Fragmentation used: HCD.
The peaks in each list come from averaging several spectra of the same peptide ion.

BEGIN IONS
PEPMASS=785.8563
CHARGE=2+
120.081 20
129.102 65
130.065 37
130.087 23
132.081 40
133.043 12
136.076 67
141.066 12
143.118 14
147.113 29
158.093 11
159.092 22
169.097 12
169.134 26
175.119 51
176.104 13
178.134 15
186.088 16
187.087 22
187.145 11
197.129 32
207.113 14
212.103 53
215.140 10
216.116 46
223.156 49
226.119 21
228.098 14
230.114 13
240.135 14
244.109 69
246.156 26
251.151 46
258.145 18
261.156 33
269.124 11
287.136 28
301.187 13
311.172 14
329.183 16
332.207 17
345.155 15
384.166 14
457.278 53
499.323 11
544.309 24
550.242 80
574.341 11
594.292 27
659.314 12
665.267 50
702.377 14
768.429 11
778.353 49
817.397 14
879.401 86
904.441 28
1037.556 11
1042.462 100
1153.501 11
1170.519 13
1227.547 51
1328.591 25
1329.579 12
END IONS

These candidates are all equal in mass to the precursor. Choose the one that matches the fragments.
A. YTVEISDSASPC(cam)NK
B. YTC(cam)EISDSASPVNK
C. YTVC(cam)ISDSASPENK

B: YTC(cam)EISDSASPVNK.

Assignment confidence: high, 99%
Fragment ions: 147.113 (y1+ +K) | 261.156 (y2+ +N) | 457.278 (y4+ +PV) | 544.309 (y5+ +S) | 702.377 (y7+ +SA) | 817.397 (y8+ +D) | 904.441 (y9+ +S) | 129.102 (y1-H2O+) | 130.087 (y1-NH3+) | 133.043 (imm. C(cam)) | 136.076 (imm. Y)